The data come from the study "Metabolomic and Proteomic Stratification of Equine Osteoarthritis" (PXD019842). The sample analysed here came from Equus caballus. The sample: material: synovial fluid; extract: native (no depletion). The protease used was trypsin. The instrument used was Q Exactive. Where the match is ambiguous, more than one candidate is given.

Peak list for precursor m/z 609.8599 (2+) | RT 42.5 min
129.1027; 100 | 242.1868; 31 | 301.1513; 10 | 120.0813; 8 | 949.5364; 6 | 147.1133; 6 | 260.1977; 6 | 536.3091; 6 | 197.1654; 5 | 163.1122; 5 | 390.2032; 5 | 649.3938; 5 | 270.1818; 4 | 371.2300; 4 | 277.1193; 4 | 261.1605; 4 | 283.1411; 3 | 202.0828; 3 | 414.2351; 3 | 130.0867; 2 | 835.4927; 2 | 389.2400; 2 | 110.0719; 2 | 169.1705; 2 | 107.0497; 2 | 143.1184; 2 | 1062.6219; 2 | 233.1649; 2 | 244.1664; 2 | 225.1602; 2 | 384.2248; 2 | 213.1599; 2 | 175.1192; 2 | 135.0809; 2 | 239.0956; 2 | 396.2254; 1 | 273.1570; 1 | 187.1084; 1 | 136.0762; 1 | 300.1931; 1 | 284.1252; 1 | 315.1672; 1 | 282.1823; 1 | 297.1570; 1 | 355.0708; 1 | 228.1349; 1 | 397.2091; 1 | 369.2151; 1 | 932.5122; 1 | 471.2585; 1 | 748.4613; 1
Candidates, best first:
- (cam)-VLNSVLFELK	strong, 90%
Monoisotopic mass: 1217.7020 Da
Mass error: +2.7 ppm
Matched intensity: 86%
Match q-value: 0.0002
Taxon: Equus caballus
Observed mass: 1217.705 Da
Peaks accounted for:
120.0813 imm(F)
129.1027 a1+
130.0867 y1-NH3+
147.1133 y1+
187.1084 internal-SV
202.0828 internal-NS
213.1599 internal-VL
228.1349 internal-LN
233.1649 internal-LF-CO
242.1868 a2+
260.1977 y2+
261.1605 internal-LF
270.1818 b2+
277.1193 internal-FE
282.1823 internal-SVL-H2O
283.1411 internal-NSV-H2O
297.1570 internal-LNS-H2O
300.1931 internal-SVL
301.1513 internal-NSV
315.1672 internal-LNS
371.2300 y3-H2O+
384.2248 b3+
389.2400 y3+
390.2032 internal-LFE
414.2351 internal-LNSV
471.2585 b4+
536.3091 y4+
649.3938 y5+
748.4613 y6+
835.4927 y7+
932.5122 y8-NH3+
949.5364 y8+
1062.6219 y9+